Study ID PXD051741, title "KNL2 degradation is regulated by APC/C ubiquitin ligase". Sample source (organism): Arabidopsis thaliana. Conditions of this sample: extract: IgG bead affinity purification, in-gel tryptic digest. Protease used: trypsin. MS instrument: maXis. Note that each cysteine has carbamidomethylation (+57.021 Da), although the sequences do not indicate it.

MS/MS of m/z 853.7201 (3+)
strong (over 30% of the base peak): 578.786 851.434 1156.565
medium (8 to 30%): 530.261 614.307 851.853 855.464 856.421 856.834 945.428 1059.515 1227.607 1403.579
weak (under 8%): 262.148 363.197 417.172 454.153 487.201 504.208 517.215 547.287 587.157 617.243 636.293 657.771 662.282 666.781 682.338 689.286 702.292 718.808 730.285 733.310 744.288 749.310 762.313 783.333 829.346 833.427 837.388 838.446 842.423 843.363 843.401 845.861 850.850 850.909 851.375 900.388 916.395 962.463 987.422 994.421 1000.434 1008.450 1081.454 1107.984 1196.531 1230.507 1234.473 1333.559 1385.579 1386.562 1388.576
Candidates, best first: {"SSNQSPNQM(ox)NEVAPPPSVEEVM(ox)R": "90%"}
PTMs: oxidation on M9 and oxidation on M22; Chemical formula: C103H167N31O41S2; Mass error: +0.3 ppm; Observed mass: 2558.138 Da; Stretches of unproven order: S1-Q4, P6-Q8, M9-V12, P16-R23
Identified fragments:
b4: 417.172
PNQM(ox) internal: 487.201
b5: 504.208
y9++: 530.261
y10++: 578.786
y11++: 614.307
y5-NH3: 662.282
PNQM(ox)NE internal: 730.285
b8: 843.363
y8-NH3: 945.428
y8: 962.463
y9: 1059.515
y10: 1156.565
y11: 1227.607
b13-H2O: 1385.579
b13-NH3: 1386.562
b13: 1403.579